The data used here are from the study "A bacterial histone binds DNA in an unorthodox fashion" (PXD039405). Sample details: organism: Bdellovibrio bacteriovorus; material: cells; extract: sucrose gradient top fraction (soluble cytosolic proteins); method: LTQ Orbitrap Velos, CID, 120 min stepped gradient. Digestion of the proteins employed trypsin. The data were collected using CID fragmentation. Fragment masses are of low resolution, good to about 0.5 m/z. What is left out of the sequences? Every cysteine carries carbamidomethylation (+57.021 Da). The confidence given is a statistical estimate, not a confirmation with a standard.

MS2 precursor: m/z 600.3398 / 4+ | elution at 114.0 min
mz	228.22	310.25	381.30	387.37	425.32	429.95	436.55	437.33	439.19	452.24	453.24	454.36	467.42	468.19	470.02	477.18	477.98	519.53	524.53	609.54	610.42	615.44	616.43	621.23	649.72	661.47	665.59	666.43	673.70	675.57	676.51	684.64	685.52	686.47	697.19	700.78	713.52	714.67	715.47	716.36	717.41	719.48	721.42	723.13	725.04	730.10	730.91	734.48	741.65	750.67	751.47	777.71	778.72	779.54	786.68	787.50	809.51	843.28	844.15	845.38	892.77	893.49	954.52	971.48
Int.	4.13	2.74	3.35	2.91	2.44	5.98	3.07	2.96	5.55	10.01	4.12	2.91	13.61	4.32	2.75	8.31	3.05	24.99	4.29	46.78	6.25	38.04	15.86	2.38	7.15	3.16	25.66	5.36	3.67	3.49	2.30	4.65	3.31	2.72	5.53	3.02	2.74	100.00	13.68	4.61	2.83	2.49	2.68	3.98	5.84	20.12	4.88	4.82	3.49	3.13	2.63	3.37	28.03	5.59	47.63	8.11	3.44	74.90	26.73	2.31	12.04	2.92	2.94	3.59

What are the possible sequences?
LILHVGPVHPPGPIQEVYAAYK
Probability correct: 0.99
Not ruled out: none found

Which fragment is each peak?
y_2 310.25, y_4 452.24, y_5 615.44, y_7 843.28, y_8 971.48, b_4 477.18, b_12++ 609.54, b_14++ 714.67, b_15++ 778.72, b_15+++ 519.53, b_17++ 892.77, y_4 iso1 453.24, b_4 iso1 477.98, y_5 iso1 616.43, y_7 iso1 844.15

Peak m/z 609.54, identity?
The ion b_12++ gives the peak at m/z 609.54; it corresponds to the first 12 residues (LILHVGPVHPPG), charge 2+.

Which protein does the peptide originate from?
1-acyl-sn-glycerol-3-phosphate acyltransferase (B9G79_04780, A0A1Z3N624, Bdellovibrio bacteriovorus), residues 207 to 228.

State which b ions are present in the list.
b4, b12, b14, b15 and b17.

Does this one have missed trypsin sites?
No, none.